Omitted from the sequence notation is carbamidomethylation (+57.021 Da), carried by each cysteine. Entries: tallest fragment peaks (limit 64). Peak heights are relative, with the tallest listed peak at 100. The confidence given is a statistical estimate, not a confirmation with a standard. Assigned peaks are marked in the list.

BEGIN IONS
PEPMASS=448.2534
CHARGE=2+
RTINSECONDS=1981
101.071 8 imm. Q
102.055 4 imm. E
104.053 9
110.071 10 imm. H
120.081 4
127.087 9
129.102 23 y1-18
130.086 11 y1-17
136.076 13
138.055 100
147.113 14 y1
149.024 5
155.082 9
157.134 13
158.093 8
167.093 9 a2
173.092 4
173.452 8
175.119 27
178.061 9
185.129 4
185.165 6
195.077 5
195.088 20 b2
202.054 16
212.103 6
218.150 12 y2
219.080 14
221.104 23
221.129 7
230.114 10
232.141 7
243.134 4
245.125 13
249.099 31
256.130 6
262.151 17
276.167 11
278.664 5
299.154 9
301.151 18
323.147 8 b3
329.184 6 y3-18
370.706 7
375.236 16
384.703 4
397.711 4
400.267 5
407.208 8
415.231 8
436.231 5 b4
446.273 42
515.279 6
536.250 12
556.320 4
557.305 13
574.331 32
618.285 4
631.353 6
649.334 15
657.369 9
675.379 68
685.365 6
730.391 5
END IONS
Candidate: GHQLIEAK (fair, 70%)
Measured neutral mass: 894.492 Da

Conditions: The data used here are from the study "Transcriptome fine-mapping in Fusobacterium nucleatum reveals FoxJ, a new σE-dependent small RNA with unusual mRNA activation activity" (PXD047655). The biological material was derived from Fusobacterium nucleatum subsp. nucleatum ATCC 23726. Recorded for this sample: strain: ATCC 23726; material: cells; genome: NZ_CP028109.1. Proteins were cut into peptides with trypsin. Fragmentation by HCD; spectra measured on Orbitrap Fusion.